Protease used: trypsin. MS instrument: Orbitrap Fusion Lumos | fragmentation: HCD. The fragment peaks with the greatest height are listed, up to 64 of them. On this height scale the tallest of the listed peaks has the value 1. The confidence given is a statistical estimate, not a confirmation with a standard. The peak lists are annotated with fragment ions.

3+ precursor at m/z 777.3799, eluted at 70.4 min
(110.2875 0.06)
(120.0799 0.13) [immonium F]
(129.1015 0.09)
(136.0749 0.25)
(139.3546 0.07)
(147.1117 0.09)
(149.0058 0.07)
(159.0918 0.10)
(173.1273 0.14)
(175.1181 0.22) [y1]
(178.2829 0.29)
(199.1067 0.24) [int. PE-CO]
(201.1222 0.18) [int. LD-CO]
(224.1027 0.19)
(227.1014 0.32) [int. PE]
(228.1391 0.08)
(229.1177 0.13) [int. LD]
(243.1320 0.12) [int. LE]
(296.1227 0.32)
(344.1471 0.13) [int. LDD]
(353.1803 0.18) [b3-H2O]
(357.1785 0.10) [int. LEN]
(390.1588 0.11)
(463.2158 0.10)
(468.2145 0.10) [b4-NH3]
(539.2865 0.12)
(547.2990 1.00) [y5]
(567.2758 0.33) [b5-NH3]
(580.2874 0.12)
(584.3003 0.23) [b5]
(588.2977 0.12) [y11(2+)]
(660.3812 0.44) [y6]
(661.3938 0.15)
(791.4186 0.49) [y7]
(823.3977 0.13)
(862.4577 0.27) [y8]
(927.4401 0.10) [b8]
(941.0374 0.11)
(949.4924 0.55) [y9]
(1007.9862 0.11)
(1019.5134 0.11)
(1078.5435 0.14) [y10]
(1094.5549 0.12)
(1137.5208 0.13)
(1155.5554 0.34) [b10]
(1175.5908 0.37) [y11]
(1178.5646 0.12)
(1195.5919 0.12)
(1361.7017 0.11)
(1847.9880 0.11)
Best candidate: QLENVLDDLDPESAMLPAGFR, 0.99
Molecular formula: C101H160N26O35S
Mass error: -3.5 ppm
Intensity explained: 64%
Order taken from the database: Q1-V5, L6-D8, L9-D10, P17-F20